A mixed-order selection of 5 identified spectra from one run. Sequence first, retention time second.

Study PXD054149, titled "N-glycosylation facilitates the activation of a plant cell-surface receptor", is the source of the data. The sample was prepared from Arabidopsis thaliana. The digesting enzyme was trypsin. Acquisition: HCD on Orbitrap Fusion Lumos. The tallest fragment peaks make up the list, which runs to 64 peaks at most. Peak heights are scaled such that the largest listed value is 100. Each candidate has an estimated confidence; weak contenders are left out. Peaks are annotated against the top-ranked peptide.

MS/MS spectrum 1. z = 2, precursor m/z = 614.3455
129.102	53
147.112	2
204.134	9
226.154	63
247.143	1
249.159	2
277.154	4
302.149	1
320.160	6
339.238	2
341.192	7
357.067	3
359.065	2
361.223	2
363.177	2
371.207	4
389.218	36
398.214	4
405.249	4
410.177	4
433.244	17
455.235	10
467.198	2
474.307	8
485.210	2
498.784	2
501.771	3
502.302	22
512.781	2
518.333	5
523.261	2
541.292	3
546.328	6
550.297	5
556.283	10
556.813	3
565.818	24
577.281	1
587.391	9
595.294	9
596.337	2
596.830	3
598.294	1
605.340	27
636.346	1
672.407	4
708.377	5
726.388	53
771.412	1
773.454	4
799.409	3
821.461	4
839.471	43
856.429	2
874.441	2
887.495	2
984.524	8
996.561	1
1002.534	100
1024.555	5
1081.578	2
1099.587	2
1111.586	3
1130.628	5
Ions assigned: 147.11: y1 +K, 204.13: y2 +G, 341.19: y3 +H, 398.21: y4 +G, 455.24: y5 +G, 556.28: y6 +T, 726.39: y8 +IG, 839.47: y9 +L, 1002.53: y10 +Y, 501.77: y10^2+, 1130.63: y11 +K, 565.82: y11^2+, 226.15: b2 +PK, 389.22: b3 +Y, 502.30: b4 +L, 672.41: b6 +IG, 773.45: b7 +T, 887.50: b9 +GG, 1024.56: b10 +H, 512.78: b10^2+, 1081.58: b11 +G, 541.29: b11^2+, 129.10: y1-H2O, 595.29: y7-H2O, 708.38: y8-H2O, 821.46: y9-H2O, 984.52: y10-H2O, 556.81: y11-H2O^2+, 371.21: b3-H2O, 361.22: a3, 474.31: a4, 996.56: a10, 605.34: parent-H2O^2+, 249.16: int. YL-CO, 277.15: int. YL, 405.25: int. KYL, 518.33: int. KYLI
Proposed peptides:
#1 PKYLIGTGGHGK: 99%
Retention time: 16.0 min

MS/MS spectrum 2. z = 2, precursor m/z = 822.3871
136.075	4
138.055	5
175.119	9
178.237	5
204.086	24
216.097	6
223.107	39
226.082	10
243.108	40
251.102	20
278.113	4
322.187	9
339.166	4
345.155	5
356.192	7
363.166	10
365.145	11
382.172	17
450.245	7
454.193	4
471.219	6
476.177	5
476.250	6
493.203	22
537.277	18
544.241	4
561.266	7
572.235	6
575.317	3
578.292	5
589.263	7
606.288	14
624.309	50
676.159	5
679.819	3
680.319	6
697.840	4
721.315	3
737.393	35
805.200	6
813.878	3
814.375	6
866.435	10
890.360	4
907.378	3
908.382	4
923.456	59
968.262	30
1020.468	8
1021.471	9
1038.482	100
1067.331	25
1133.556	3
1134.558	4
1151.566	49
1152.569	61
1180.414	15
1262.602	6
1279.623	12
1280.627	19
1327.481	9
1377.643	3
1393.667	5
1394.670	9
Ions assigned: 175.12: y1 +R, 322.19: y2 +F, 450.25: y3 +Q, 537.28: y4 +S, 624.31: y5 +S, 737.39: y6 +I, 866.44: y7 +E, 923.46: y8 +G, 1038.48: y9 +D, 1151.57: y10 +L, 1279.62: y11 +Q, 1393.67: y12 +N, 251.10: b2 +SY, 365.15: b3 +N, 493.20: b4 +Q, 606.29: b5 +L, 721.32: b6 +D, 907.38: b8 +GE, 1020.47: b9 +I, 1133.56: y10-H2O, 1262.60: y11-NH3, 476.18: b4-NH3, 589.26: b5-NH3, 223.11: a2, 578.29: a5, 813.88: parent-NH3^2+, 216.10: int. SQ, 243.11: int. NQ, 278.11: int. YN, 345.16: int. SQF-H2O, 356.19: int. NQL, 363.17: int. SQF, 471.22: int. NQLD, 136.08: immonium Y, 814.38: parent-NH3^2+ isotope, 908.38: b8 isotope, 1021.47: b9 isotope, 1134.56: y10-H2O isotope, 1152.57: y10 isotope, 1280.63: y11 isotope
Proposed peptides:
#1 SYNQLDGEISSQFR: 99%
Retention time: 40.3 min

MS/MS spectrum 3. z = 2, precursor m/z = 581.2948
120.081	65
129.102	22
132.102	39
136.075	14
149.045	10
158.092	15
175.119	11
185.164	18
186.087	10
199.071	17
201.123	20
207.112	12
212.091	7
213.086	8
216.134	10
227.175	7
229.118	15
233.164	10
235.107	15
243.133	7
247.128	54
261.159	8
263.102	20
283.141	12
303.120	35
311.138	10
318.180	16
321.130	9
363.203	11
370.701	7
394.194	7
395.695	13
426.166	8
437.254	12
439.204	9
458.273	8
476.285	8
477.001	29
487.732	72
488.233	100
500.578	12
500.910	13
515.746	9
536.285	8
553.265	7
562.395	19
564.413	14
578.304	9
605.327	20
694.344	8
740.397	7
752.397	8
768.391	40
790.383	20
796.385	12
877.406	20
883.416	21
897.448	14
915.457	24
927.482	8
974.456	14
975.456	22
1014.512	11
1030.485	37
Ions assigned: 132.10: y1 +L, 247.13: y2 +D, 394.19: y3 +F, 927.48: y7, 1014.51: y8 +S, 235.11: b2 +FS, 363.20: b3 +K, 476.29: b4 +L, 605.33: b5 +E, 768.39: b6 +Y, 915.46: b7 +F, 1030.49: b8 +D, 515.75: b8^2+, 229.12: y2-H2O, 458.27: b4-H2O, 897.45: b7-H2O, 207.11: a2, 740.40: a6, 426.17: int. YFD, 553.27: int. LEYF, 120.08: immonium F, 136.08: immonium Y
Proposed peptides:
#1 FSKLEYFDL: 99%
Retention time: 53.0 min

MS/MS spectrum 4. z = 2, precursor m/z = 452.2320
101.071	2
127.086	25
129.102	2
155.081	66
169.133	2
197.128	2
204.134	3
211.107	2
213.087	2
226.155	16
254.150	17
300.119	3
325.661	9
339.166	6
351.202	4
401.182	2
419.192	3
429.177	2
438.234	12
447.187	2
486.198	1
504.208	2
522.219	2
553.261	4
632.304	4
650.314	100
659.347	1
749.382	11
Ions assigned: 204.13: y2 +GK, 438.23: y4 +SF, 650.31: y6 +PD, 325.66: y6^2+, 749.38: y7 +V, 155.08: b2 +GP, 254.15: b3 +V, 351.20: b4 +P, 553.26: b6 +DS, 129.10: y1-H2O, 211.11: y4-NH3^2+, 632.30: y6-H2O, 127.09: a2, 226.16: a3, 169.13: int. PV-CO, 197.13: int. PV, 213.09: int. PD, 300.12: int. PDS, 447.19: int. PDSF, 504.21: int. PDSFG
Proposed peptides:
#1 GPVPDSFGK: 99%
Retention time: 26.0 min

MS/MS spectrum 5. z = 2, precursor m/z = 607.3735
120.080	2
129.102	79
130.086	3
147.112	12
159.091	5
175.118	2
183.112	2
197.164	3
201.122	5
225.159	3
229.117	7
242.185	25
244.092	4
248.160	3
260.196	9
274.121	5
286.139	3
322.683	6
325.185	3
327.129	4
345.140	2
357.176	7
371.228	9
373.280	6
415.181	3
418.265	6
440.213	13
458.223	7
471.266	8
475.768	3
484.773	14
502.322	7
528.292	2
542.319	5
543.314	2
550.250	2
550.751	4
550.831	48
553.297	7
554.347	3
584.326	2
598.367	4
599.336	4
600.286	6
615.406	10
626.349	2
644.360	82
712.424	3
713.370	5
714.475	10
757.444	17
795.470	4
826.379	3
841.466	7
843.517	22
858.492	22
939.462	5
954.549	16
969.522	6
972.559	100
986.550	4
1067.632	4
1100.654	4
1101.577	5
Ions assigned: 147.11: y1 +K, 260.20: y2 +L, 373.28: y3 +I, 502.32: y4 +E, 615.41: y5 +L, 714.48: y6 +V, 843.52: y7 +E, 972.56: y8 +E, 1100.65: y9 +K, 550.83: y9^2+, 242.19: b2 +IK, 371.23: b3 +E, 599.34: b5 +EV, 712.42: b6 +L, 841.47: b7 +E, 954.55: b8 +I, 1067.63: b9 +L, 129.10: y1-H2O, 130.09: y1-NH3, 542.32: y9-NH3^2+, 225.16: b2-NH3, 598.37: parent-H2O^2+, 201.12: int. EV-CO, 229.12: int. EV
Proposed peptides:
#1 IKEEVLEILK: 99%
Retention time: 40.6 min